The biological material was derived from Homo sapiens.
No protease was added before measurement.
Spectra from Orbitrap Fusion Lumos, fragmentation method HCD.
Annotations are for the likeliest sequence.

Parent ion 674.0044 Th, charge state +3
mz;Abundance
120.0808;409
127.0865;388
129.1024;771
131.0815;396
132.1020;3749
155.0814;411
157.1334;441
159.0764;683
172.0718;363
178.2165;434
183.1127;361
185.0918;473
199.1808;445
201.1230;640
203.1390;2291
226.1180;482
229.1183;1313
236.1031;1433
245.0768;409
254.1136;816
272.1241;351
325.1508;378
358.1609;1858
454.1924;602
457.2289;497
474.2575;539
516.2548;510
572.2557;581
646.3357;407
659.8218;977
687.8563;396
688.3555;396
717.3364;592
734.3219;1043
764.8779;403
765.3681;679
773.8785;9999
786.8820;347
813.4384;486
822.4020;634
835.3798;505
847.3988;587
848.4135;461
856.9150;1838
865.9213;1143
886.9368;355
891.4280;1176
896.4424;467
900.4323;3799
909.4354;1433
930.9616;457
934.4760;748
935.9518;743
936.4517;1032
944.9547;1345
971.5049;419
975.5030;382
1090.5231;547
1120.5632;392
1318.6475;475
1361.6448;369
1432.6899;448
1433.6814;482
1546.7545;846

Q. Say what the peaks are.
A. y1 (132.10); y2 (203.14); y5 (474.26); y17++ (896.44); b2 (229.12); b3 (358.16); b4 (457.23); b5 (572.26); b7 (813.44); b12++ (687.86); b14 (1546.75); b14++ (773.88); b15++ (822.40); b16++ (865.92); b17++ (909.44); b18++ (944.95); b14-H2O++ (764.88); b14-NH3++ (765.37); b16-H2O++ (856.92); b17-H2O++ (900.43); b18-H2O++ (935.95); a2 (201.12); int(SA-CO) (131.08); int(SA) (159.08); int(PS) (185.09); int(DE) (245.08); int(PSS-H2O) (254.11); int(PSS) (272.12); b12++ isotope (688.36); b18-H2O++ isotope (936.45)

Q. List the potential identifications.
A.
1. IDEVDKIGRGYQGDPSSAL (0.99)

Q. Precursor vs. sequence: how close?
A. The error is +0.2 ppm, given a calculated m/z of 674.0042.